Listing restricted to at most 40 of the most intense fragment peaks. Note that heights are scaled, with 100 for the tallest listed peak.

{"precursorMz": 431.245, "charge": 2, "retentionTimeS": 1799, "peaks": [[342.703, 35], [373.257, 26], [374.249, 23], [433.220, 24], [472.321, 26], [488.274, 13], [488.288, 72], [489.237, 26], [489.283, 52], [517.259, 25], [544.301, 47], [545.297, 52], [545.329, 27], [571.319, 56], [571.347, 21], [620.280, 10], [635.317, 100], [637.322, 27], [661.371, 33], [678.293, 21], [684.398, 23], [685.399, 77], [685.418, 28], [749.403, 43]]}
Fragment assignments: 373.257 y3, 488.288 y4, 635.317 y5, 489.237 b4, 571.319 y5-CH4SO
Hits:
* LIM(+15.99)DVVR - 95%
Modified residues: oxidation on M3
Chemical formula: C37H68N10O11S
Calculated mass: 860.4790 Da
Share of listed intensity explained: 32%
Bond coverage: 3 of 6
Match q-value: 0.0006
Protein: Glucose-6-phosphate 1-dehydrogenase (zwf, Q578Q7)
Taxon: Brucella abortus
Stretches of unproven order: V5-R7

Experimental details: organism=Brucella abortus. Sample conditions: material: cell lysate; extract: Strep-tag affinity pull-down of MpcA (MagStrep XT beads). Digestion protease: trypsin. Tandem mass spectra were obtained on timsTOF Pro.